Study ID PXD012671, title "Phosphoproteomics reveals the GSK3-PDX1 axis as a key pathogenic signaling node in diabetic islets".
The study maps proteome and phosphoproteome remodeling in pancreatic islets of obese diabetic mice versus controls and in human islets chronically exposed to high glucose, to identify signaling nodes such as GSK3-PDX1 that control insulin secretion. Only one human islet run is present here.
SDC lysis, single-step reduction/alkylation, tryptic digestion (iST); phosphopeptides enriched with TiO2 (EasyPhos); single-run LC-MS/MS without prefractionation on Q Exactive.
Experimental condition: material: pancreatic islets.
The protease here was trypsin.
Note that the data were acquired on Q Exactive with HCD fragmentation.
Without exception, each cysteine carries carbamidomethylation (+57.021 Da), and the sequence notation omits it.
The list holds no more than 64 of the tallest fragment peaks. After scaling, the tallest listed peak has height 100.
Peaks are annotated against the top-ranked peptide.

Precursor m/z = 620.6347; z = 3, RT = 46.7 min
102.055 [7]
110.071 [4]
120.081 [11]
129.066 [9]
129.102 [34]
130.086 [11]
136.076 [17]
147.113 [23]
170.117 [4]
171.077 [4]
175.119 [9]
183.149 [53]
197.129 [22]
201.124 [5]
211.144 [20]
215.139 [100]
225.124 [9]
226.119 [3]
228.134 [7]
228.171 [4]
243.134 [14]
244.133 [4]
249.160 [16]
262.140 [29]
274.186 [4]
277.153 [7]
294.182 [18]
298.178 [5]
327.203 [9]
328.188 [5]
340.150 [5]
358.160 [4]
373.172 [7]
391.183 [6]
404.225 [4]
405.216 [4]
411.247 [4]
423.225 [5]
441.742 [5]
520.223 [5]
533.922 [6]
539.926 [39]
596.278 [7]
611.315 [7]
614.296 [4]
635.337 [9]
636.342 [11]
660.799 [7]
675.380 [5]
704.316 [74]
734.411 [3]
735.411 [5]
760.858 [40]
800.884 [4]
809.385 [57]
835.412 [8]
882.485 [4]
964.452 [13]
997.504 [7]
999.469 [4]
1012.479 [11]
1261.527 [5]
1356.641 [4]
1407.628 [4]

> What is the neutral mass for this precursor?
First m/z − 1.00728, then × 3: 1858.882 Da.

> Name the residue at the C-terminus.
Lysine, symbol K.

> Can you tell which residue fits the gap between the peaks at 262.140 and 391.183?
Gap of 129.043 observed, consistent with residue mass 129.043 for glutamate (E).

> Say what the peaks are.
mz,ion
147.113,y1 +K
262.140,y2 +D
391.183,y3 +E
520.223,y4 +E
596.278,y10^2
660.799,y11^2 +E
1407.628,y12 +S
704.316,y12^2
760.858,y13^2 +L
809.385,y14^2 +P
539.926,y14^3
243.134,b2 +EI
129.102,y1-18
130.086,y1-17
244.133,y2-18
373.172,y3-18
225.124,b2-18
102.055,a1
215.139,a2
183.149,internal IP-28
201.124,internal LS
211.144,internal IP
298.178,internal PLS
340.150,internal EVE-18
358.160,internal EVE

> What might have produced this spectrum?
{"EIPLSETERGEVEEDK": "99%"}
Probable co-eluting peptide: YLECSALTQR [z=2] - y1 175.119, b2 277.153, y3 404.225, y6 675.380, y7 835.412, y8 964.452